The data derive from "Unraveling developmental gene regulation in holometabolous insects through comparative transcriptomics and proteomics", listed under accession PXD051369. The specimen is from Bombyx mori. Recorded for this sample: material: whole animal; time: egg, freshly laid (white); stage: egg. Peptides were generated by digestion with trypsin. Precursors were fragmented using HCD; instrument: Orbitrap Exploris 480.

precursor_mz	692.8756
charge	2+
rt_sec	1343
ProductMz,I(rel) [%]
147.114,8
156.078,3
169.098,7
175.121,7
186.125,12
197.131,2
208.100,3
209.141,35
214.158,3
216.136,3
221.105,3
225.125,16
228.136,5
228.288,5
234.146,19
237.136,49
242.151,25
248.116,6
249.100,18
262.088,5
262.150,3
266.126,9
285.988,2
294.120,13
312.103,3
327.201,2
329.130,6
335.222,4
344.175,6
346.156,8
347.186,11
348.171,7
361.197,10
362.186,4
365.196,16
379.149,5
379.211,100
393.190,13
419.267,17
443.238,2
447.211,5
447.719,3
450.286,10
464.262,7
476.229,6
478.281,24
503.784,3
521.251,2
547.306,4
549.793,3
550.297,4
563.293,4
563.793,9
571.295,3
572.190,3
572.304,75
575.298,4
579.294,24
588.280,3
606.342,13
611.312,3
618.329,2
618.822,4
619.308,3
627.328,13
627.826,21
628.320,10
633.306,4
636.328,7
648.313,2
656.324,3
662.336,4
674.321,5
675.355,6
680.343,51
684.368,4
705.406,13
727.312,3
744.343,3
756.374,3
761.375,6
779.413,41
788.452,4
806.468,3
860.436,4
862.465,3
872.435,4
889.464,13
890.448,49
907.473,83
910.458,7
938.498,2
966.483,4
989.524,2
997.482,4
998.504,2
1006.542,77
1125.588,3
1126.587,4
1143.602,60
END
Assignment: IQHVQVTC(cam)K(cam)SK
Est. probability: 0.90
PTMs: carbamidomethylation on C8 and carbamidomethylation on K9
Formula: C58H101N19O18S
Error: +5.3 ppm
Bond coverage: 10 of 10
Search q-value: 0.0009
Order not fixed by the main ion series: none
Explained peaks:
b3 379.211
y7 907.473
y8 1006.542
y9++ 572.304
y9 1143.602
y5 680.343
internal HV 237.136
y7-NH3 890.448
y6 779.413
internal HV-CO 209.141
b2 242.151
y4 579.294
b4 478.281
y10-NH3++ 627.826
y2 234.146
y3 419.267
internal QHV 365.196
b2-NH3 225.125
y10-H2O++ 627.328
b5 606.342
b6 705.406
y7-H2O 889.464
a4 450.286
b3-H2O 361.197
internal QH 266.126
y9-NH3++ 563.793
internal C(cam)K(cam) 346.156
y1 147.114
internal HVQV 464.262
y10++ 636.328
internal VQ 228.136
internal TC(cam) 262.088
precursor-NH3++ 684.368
b7-H2O 788.452
y9-H2O++ 563.293
y5-H2O 662.336
b8 966.483
b3-NH3 362.186
y9-NH3 1126.587
y9-H2O 1125.588
y2-H2O 216.136
b10-NH3++ 611.312
a2 214.158
y8-NH3 989.524
a8 938.498